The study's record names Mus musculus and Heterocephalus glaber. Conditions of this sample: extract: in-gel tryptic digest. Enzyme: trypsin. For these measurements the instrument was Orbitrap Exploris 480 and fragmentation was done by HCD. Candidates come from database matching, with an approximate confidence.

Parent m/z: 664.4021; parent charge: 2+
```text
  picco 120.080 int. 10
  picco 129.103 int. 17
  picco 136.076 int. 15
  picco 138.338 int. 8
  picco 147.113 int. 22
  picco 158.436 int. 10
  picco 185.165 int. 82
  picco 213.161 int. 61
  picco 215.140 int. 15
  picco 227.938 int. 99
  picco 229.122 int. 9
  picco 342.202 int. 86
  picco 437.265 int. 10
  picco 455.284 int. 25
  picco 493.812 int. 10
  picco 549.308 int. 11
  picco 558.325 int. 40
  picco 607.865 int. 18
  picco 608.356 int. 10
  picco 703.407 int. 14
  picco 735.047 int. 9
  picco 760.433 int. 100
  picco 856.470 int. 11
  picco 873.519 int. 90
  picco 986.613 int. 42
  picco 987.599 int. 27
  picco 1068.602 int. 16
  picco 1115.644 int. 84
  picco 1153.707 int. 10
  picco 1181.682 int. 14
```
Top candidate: LVEIIGSREALK
Estimated confidence: firm, 99%
Competing matches: nothing close
Modifications: none | Chemical formula: C59H106N16O18 | Precursor error: +1.9 ppm | Bonds covered: 8 of 11 | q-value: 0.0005 | Observed mass: 1326.790 Da
Labelled peaks:
```text
  picco 120.080 int. 10 "?"
  picco 129.103 int. 17 "y1-H2O"
  picco 136.076 int. 15 "?"
  picco 138.338 int. 8 "?"
  picco 147.113 int. 22 "y1"
  picco 158.436 int. 10 "?"
  picco 185.165 int. 82 "a2"
  picco 213.161 int. 61 "b2"
  picco 215.140 int. 15 "?"
  picco 227.938 int. 99 "?"
  picco 229.122 int. 9 "?"
  picco 342.202 int. 86 "b3"
  picco 437.265 int. 10 "y8++"
  picco 455.284 int. 25 "b4"
  picco 493.812 int. 10 "y9++"
  picco 549.308 int. 11 "?"
  picco 558.325 int. 40 "y10++"
  picco 607.865 int. 18 "y11++"
  picco 608.356 int. 10 "?"
  picco 703.407 int. 14 "y6"
  picco 735.047 int. 9 "?"
  picco 760.433 int. 100 "y7"
  picco 856.470 int. 11 "?"
  picco 873.519 int. 90 "y8"
  picco 986.613 int. 42 "y9"
  picco 987.599 int. 27 "?"
  picco 1068.602 int. 16 "b10"
  picco 1115.644 int. 84 "y10"
  picco 1153.707 int. 10 "?"
  picco 1181.682 int. 14 "b11"
```